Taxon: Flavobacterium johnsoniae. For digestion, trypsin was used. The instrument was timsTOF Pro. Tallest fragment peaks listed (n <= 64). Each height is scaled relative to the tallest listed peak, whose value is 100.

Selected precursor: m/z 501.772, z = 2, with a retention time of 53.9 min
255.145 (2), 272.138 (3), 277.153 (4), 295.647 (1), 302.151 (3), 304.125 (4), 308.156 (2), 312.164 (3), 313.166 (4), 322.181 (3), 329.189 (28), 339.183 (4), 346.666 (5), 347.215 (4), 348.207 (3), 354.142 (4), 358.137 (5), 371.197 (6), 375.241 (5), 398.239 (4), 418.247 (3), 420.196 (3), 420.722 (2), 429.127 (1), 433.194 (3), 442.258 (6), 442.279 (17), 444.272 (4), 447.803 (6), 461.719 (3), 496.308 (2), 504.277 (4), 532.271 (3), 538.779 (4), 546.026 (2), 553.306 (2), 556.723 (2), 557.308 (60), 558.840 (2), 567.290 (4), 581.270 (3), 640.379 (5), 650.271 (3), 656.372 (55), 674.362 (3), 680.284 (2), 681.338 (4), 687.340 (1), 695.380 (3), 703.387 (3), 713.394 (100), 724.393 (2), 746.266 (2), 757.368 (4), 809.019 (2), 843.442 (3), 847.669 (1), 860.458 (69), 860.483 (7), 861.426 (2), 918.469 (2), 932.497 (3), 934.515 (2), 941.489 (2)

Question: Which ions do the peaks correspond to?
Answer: 713.394 is y7 | 860.458 is y8 | 557.308 is y5 | 656.372 is y6 | 329.189 is y3 | 442.279 is y4 | 312.164 is y3-NH3 | 674.362 is b7 | 695.380 is y7-H2O | 272.138 is b3-H2O | 843.442 is y8-NH3 | 255.145 is y2-NH3

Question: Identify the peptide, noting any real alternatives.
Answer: AAFGVDIGPR (confident)

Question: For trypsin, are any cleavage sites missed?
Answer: No, none.

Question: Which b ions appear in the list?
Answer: b7.

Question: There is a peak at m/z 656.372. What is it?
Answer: mz=656.372; ion=y6; description=the last 6 residues (VDIGPR), charge 1+